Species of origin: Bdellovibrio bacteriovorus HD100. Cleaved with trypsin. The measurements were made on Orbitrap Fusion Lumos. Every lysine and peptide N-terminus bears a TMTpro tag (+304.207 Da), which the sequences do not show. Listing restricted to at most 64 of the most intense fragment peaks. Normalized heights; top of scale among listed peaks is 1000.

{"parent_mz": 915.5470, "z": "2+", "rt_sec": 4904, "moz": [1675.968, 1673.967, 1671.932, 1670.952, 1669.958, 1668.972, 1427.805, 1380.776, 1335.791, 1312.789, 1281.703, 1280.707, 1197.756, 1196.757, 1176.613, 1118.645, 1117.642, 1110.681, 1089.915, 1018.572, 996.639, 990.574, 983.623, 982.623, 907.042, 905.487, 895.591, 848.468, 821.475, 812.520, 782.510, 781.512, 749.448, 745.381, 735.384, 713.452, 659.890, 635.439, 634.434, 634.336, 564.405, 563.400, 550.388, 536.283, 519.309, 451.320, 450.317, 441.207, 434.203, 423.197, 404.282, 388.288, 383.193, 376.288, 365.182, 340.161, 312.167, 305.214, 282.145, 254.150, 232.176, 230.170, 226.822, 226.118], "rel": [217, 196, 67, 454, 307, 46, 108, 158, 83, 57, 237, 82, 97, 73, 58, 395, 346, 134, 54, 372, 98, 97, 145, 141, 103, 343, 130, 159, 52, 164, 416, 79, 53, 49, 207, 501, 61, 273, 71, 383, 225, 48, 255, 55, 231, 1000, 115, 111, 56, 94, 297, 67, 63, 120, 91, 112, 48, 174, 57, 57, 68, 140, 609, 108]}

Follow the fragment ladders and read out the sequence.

The precursor has m/z 915.5470 and charge 2+, which gives a neutral mass of 1829.079 Da.

With water plus a proton (19.018) as the starting point, the y ladder from the C-terminus reads:
y1 451.320: +432.302 = K(+304.21)
y2 550.388: +99.068 = V
y3 713.452: +163.064 = Y
y4 812.520: +99.068 = V
y6 982.623: +170.103 = a gap consistent with A + V, or G + L/I
y8 1196.757: +214.134 = a gap consistent with L/I + T
The gap from the last y ion to the whole peptide (MH+) is 633.33, which corresponds to unidentified residues

Beginning at a proton (1.007), read the b ions from the N-terminus:
b1 404.282: +403.275 = V with the terminal +304.21
b2 519.309: +115.027 = D
b3 634.336: +115.027 = D
b4 735.384: +101.048 = T
b5 848.468: +113.084 = L/I
b6 905.487: +57.019 = G
b7 1018.572: +113.085 = L/I
b8 1117.642: +99.070 = V
b9 1280.707: +163.065 = Y
Spacing between the final b ion and MH+ minus water: 531.37 = a gap consistent with K(+304.21) + V

VDDTLGLVYVK matches; calculated mass 1829.080 Da. Note that the steps do not separate L from I.

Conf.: 99%
Fragment ions: 451.320 [y1 +K], 550.388 [y2 +V], 713.452 [y3 +Y], 812.520 [y4 +V], 982.623 [y6 +GL], 1196.757 [y8 +TL], 404.282 [b1 +V], 519.309 [b2 +D], 634.336 [b3 +D], 735.384 [b4 +T], 848.468 [b5 +L], 905.487 [b6 +G], 1018.572 [b7 +L], 1117.642 [b8 +V], 1280.707 [b9 +Y], 376.288 [a1], 990.574 [a7], 305.214 [tag ion], 983.623 [y6 isotope], 1118.645 [b8 isotope], 1197.756 [y8 isotope]